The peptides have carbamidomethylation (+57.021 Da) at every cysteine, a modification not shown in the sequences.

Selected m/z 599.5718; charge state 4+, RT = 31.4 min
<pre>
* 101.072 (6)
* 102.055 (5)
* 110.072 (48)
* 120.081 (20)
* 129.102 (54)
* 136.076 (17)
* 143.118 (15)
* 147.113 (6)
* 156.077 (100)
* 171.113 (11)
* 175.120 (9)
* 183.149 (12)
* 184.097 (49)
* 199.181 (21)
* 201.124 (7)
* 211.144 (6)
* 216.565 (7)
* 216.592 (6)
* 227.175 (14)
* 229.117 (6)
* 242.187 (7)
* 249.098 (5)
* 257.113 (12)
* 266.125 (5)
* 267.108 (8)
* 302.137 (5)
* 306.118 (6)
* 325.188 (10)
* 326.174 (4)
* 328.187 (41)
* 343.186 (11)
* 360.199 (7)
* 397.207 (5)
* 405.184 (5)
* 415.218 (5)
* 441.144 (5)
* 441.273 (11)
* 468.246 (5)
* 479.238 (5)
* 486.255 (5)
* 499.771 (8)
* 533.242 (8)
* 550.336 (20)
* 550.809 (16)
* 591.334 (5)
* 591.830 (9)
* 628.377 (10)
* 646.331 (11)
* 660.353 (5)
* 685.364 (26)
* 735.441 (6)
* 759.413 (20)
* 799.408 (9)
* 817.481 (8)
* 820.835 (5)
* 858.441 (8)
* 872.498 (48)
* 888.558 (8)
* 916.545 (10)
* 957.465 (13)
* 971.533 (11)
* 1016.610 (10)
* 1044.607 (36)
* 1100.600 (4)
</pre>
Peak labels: 175.12 y1+; 360.20 y3+; 685.36 y5+; 343.19 y5++; 799.41 y6+; 171.11 b2+; 397.21 b4+; 143.12 a2+; 102.06 immonium E; 110.07 immonium H
Shortlist:
1. VAPEEHPVLLTEAPLNPK(succ)ANR	90%
Monoisotopic mass: 2394.2543 Da
Intensity explained: 16%
Bond coverage: 6 of 20
Measured neutral mass: 2394.258 Da

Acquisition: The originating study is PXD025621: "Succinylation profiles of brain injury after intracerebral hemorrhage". In terms of species, the sample is from Mus musculus. Recorded for this sample: strain: C57BL/6; material: brain tissue; treatment: sham (saline injection); time: 3 days after surgery; extract: succinyllysine-enriched peptides. Proteolytic enzyme: trypsin. MS/MS on Q Exactive HF, fragmentation by HCD.